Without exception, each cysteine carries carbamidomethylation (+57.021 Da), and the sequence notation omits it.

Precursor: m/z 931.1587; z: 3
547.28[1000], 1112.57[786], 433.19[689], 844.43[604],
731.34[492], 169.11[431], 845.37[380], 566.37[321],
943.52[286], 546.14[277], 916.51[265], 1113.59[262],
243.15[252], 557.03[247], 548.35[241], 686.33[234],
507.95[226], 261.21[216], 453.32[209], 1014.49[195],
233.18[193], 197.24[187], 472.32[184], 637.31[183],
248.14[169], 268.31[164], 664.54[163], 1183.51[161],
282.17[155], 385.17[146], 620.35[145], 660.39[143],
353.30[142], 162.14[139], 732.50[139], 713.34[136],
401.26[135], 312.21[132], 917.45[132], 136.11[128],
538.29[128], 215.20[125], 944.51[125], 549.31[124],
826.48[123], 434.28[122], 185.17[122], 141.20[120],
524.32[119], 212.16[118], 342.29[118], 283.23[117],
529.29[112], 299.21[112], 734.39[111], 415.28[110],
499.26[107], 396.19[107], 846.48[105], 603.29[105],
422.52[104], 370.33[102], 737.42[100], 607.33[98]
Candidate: [Acetyl]-FAGDLGQLVAAQNPALAPVAGQIPSDTK
Probability: 0.85
Chemical formula: C124H199N33O40
Monoisotopic mass: 2790.4552 Da
Precursor mass error: -0.3 ppm
Measured neutral mass: 2790.454 Da
Peak assignments:
- y2, 248.14
- y5, 547.28
- y6, 660.39
- y9, 916.51
- y11, 1112.57
- y11²⁺, 557.03
- y12, 1183.51
- b2, 261.21
- b4, 433.19
- b6, 603.29
- b7, 731.34
- b8, 844.43
- b9, 943.52
- b10, 1014.49
- y5-H2O, 529.29
- b2-H2O, 243.15
- a1, 162.14
- a2, 233.18
- b7-H2O or b14²⁺, 713.34
- b4 13C, 434.28
- y5 13C, 548.35
- b7 13C, 732.50
- y9 13C, 917.45
- b9 13C, 944.51
- y11 13C, 1113.59

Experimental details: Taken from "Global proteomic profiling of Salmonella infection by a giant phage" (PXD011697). Cells pelleted, boiled in SDS buffer, separated on 12% SDS-PAGE, each lane cut into six slices, reduced (TCEP), alkylated (iodoacetamide), trypsin digested in gel; HPLC-ESI-MS/MS on Orbitrap Fusion Lumos. Conditions of this sample: organism: Salmonella enterica serovar Typhimurium; material: cells; medium: M9CA medium with glucose. Proteins were proteolysed with trypsin. The measurements were made on Orbitrap Fusion Lumos. Low-resolution MS/MS; allow 0.5 m/z on fragment masses.